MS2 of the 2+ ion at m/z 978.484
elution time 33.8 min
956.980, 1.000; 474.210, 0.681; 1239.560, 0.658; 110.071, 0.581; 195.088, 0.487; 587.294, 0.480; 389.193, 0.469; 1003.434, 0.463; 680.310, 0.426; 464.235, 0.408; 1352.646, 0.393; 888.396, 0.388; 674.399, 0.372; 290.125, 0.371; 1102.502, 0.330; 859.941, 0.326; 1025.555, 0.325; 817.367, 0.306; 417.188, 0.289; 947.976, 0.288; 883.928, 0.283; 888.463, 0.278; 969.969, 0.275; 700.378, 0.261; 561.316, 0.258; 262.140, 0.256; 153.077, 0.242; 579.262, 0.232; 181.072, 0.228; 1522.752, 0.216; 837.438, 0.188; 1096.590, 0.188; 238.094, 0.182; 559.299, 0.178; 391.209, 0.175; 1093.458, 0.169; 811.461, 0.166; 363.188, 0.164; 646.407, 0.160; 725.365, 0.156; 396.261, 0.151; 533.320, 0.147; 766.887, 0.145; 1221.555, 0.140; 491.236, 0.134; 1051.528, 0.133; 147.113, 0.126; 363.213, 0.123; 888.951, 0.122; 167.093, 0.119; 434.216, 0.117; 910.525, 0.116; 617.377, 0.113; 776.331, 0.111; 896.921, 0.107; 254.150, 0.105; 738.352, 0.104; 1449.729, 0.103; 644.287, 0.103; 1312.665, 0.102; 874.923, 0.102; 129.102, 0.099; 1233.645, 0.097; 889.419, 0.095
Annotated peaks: 147.113: y1 +K; 262.140: y2 +D; 363.188: y3 +T; 464.235: y4 +T; 579.262: y5 +D; 680.310: y6 +T; 817.367: y7 +H; 1003.434: y9 +DA; 1102.502: y10 +V; 1239.560: y11 +H; 1352.646: y12 +L; 1522.752: y14 +GL; 859.941: y16++ +PV; 181.072: b1 +[+43.0058]-H; 238.094: b2 +G; 434.216: b4 +PV; 491.236: b5 +G; 129.102: y1-H2O; 1221.555: y11-H2O; 153.077: a1; 969.969: precursor-NH3++; 254.150: internal GPV; 617.377: internal PVGLLH; 110.071: immonium H
First choice: [+43.0058]-HGPVGLLHVDAHTDTTDK
Reliability: 99%
Mods: carbamylation on the N-terminus | Explained intensity: 40% | Protein: Guanidino acid hydrolase, mitochondrial (AGMAT, Q9BSE5) | Position in protein: 176-193 | Measured neutral mass: 1954.953 Da | Order not shown by the fragments: P3-V4, D10-A11

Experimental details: The biological material was derived from Homo sapiens. The sample: clinical group: histologically normal; time: adult; material: kidney; extract: basic reversed-phase peptide fractionation; method: basic reversed-phase fractionation, LTQ Orbitrap Velos; fraction: 10. Proteins were proteolysed with trypsin. Precursor fragmentation: HCD.